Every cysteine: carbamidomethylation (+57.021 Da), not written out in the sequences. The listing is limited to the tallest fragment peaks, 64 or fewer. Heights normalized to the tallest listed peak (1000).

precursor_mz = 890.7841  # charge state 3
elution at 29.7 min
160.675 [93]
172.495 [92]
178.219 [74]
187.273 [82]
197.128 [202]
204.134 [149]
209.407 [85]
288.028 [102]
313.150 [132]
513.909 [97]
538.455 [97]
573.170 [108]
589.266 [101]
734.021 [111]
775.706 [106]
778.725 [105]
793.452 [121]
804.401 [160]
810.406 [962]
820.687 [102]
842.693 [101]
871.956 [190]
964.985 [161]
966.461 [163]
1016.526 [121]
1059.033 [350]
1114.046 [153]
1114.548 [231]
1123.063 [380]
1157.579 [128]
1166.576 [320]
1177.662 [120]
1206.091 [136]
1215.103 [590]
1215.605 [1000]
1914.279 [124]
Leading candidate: AAVPSGASTGEHEAVELRDGGKAYLGK [0.90]
Mods: none; Elemental formula: C114H184N34O40; Error: -3.9 ppm; Backbone bonds with an ion: 9 of 26; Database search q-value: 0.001; Protein match: Enolase (eno, A5FN12); Order not shown by the fragments: A1-V3, G6-A7, S8-T9, G10-E11, H12-E16, L17-D19, G20-L25, G26-K27
Explained peaks: 204.13 y2, 793.45 y8, 1177.66 y11, 871.96 y16²⁺, 964.99 y18²⁺, 1059.03 y20²⁺, 1123.06 y22²⁺, 1166.58 y23²⁺, 1215.10 y24²⁺, 810.41 y24³⁺, 1114.05 y22-H2O²⁺, 1114.55 y22-NH3²⁺, 1157.58 y23-H2O²⁺, 1206.09 y24-H2O²⁺, 197.13 internal-VP, 313.15 internal-PSGA, 1215.61 y24²⁺ isotope

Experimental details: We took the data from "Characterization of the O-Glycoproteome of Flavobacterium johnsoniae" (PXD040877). Sample species: Flavobacterium johnsoniae UW101. The study characterises the O-glycoproteome of the gliding Bacteroidota bacterium Flavobacterium johnsoniae, identifying glycosylation sites and the major glycan structure. Cells were fractionated into membrane (cell envelope), soluble and culture fluid fractions. Each fraction was separated by SDS-PAGE into 12 bands and analysed. The sample: strain: UW101; extract: SDS-PAGE gel bands, trypsin digest. Protease used: trypsin. The data come from Orbitrap Fusion Lumos.